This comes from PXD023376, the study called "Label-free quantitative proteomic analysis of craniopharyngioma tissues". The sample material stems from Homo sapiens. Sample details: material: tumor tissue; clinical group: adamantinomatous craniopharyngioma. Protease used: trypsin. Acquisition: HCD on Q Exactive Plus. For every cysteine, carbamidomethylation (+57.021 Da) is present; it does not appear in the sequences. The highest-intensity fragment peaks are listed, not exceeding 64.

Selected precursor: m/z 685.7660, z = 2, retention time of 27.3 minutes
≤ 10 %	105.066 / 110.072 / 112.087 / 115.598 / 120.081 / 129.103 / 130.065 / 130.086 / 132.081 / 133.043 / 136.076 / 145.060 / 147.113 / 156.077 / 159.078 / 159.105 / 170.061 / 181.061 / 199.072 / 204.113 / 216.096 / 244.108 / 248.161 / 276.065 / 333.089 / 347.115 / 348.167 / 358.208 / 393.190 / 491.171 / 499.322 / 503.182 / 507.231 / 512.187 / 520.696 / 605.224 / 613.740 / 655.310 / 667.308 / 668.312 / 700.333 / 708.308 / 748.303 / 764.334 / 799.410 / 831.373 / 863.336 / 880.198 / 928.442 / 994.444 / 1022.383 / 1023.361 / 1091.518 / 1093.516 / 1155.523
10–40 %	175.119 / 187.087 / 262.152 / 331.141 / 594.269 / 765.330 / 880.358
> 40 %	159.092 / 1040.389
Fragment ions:
  175.119 y1 +R
  262.152 y2 +S
  393.190 y3 +M
  507.231 y4 +N
  594.269 y5 +S
  708.308 y6 +N
  765.330 y7 +G
  880.358 y8 +D
  1040.389 y9 +C
  520.696 y9++
  613.740 y10++ +W
  145.060 b2 +SG
  331.141 b3 +W
  491.171 b4 +C
  748.303 y7-NH3
  863.336 y8-NH3
  1022.383 y9-H2O
  1023.361 y9-NH3
  512.187 y9-NH3++
  605.224 y10-NH3++
  244.108 int(GW)
  276.065 int(CD)
  333.089 int(CDG)
  347.115 int(WC)
  112.087 Imm-R-NH3
  133.043 Imm-C(cam)
  159.092 Imm-W
Top candidate: SGWCDGNSNMSR, confident
Elemental formula: C52H79N19O21S2 | Precursor mass error: +2.6 ppm | Share of listed intensity explained: 75% | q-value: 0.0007 | Source protein: Plakophilin-1 (PKP1, Q13835) | Position in protein: 384-395 | Cleavage: one end was not made by the enzyme